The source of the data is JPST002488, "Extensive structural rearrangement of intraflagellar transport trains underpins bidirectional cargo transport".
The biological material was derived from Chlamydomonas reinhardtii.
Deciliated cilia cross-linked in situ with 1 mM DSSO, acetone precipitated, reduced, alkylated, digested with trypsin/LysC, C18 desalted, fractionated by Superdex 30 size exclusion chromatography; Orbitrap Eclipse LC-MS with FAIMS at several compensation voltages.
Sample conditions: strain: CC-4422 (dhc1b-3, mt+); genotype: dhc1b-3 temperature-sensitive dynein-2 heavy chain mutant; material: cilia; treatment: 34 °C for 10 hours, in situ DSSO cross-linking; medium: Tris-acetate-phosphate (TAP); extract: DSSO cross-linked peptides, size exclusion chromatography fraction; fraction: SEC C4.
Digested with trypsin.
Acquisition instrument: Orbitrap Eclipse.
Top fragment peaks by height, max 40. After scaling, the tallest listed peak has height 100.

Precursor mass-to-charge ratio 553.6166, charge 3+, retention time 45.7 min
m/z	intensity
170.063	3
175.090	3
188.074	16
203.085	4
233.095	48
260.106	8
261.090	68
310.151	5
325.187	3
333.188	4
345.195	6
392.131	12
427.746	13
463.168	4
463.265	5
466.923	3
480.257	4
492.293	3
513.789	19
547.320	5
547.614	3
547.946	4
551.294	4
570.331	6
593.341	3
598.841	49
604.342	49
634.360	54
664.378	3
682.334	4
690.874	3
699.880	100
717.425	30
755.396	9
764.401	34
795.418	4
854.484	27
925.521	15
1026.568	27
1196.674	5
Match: MEMAGITAHIGTITGR
Match probability: 99%
Modified residues: none | Elemental formula: C69H119N21O22S2 | Monoisotopic mass: 1657.8280 Da | Matched intensity: 92% | Cleavages seen: 12 of 15 | From protein: Uncharacterized protein (CHLRE_03g200950v5, A8IXN7) | Species: Chlamydomonas reinhardtii
Annotation:
mz,ion
333.188,y3
547.320,y5
604.342,y6
717.425,y7
854.484,y8
427.746,y8^2+
925.521,y9
463.265,y9^2+
1026.568,y10
513.789,y10^2+
570.331,y11^2+
1196.674,y12
598.841,y12^2+
634.360,y13^2+
699.880,y14^2+
466.923,y14^3+
764.401,y15^2+
261.090,b2
392.131,b3
463.168,b4
690.874,y14-H2O^2+
755.396,y15-H2O^2+
233.095,a2
547.614,precursor-H2O^3+
547.946,precursor-NH3^3+
175.090,int(MA-CO)
203.085,int(MA)
260.106,int(MAG)
310.151,int(TAH)